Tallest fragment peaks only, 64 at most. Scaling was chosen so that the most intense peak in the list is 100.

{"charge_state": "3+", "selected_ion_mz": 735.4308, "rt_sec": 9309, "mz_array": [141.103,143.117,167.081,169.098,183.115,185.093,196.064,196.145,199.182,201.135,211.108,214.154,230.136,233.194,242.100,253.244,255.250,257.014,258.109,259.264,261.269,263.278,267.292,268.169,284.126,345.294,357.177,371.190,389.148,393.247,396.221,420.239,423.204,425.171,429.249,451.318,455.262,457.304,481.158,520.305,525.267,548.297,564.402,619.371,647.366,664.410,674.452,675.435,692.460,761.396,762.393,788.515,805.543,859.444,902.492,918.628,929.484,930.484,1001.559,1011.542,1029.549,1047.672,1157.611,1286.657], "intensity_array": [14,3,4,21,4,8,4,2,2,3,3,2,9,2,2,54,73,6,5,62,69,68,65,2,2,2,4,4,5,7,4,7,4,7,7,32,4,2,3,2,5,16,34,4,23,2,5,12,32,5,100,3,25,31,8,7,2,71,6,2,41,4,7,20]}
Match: [TMTpro]-DQVDPAVQELLQLK[TMTpro]
Estimated confidence: 99%
Not ruled out: n/a
Calculated monoisotopic mass: 2203.2709 Da; Precursor mass error: -0.2 ppm; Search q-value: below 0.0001; Measured neutral mass: 2203.271 Da; Order not shown by the fragments: none
Annotation: 451.318 = y1, 564.402 = y2, 692.460 = y3, 805.543 = y4, 918.628 = y5, 1047.672 = y6, 420.239 = b1, 548.297 = b2, 647.366 = b3, 762.393 = b4, 859.444 = b5, 930.484 = b6, 1029.549 = b7, 1157.611 = b8, 1286.657 = b9, 674.452 = y3-H2O, 675.435 = y3-NH3, 788.515 = y4-NH3, 664.410 = y9-H2O++, 1011.542 = b7-H2O, 520.305 = a2, 619.371 = a3, 902.492 = a6, 1001.559 = a7, 141.103 = PA-CO internal, 169.098 = PA internal, 258.109 = QE internal, 357.177 = VQE internal, 371.190 = QEL internal, 396.221 = PAVQ internal, 525.267 = PAVQE internal

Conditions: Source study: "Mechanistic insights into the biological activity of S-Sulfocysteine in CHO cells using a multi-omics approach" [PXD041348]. The sample was taken from Cricetulus griseus. The sample: run type: fraction series; strain: CHO-K1 GS; material: cells; extract: tryptic peptides, high pH reversed-phase fraction; fraction: fraction 3. Enzyme used for proteolysis: trypsin. Spectra were acquired on timsTOF Pro.